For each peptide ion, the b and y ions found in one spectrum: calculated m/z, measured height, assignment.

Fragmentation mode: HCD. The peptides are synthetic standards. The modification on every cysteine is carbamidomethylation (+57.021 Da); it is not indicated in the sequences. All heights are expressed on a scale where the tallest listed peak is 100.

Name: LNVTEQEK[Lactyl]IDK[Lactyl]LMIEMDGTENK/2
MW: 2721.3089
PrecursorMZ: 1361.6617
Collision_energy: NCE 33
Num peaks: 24
147.1128 12 y1
228.1343 94 b2
261.1557 39 y2
327.2027 18 b3
390.1983 14 y3
428.2504 12 b4
491.2460 12 y4
548.2675 71 y5
557.2930 16 b5
663.2944 57 y6
685.3515 20 b6
794.3349 73 y7
798.3682 10 y13++
814.3941 17 b7
923.3775 100 y8
1014.5102 30 b8
1036.4615 52 y9
1127.5942 8 b9
1167.5021 56 y10
1280.5861 34 y11
1480.7021 21 y12
1595.7291 46 y13
1708.8132 20 y14
1908.9293 10 y15

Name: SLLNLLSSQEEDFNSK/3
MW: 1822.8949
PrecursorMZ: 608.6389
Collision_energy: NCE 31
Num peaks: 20
147.1128 7 y1
201.1234 100 b2
234.1448 30 y2
314.2074 29 b3
348.1878 27 y3
428.2504 22 b4
495.2562 43 y4
498.7171 5 y8++
541.3344 36 b5
542.2331 4 y9++
610.2831 49 y5
642.2911 2 y11++
654.4185 4 b6
739.3257 61 y6
868.3683 37 y7
956.5411 1 b9
996.4269 11 y8
1083.4589 8 y9
1170.4910 23 y10
1283.5750 10 y11

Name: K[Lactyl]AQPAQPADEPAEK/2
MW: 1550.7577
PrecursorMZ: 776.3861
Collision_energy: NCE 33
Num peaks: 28
147.1128 3 y1
272.1605 50 b2
276.1554 5 y2
347.1925 3 y3
397.2138 1 b7++
400.2191 84 b3
428.7060 3 y8++
444.2453 48 y4
492.7353 1 y9++
497.2718 4 b4
568.3090 7 b5
573.2878 18 y5
576.7802 4 y11++
640.8095 1 y12++
688.3148 9 y6
696.3675 6 b6
759.3519 4 y7
856.4047 100 y8
864.4574 1 b8
979.4843 1 b9
984.4633 5 y9
1055.5004 9 y10
1108.5270 1 b10
1152.5531 90 y11
1276.6168 1 b12
1280.6117 2 y12
1351.6488 3 y13
1405.6594 1 b13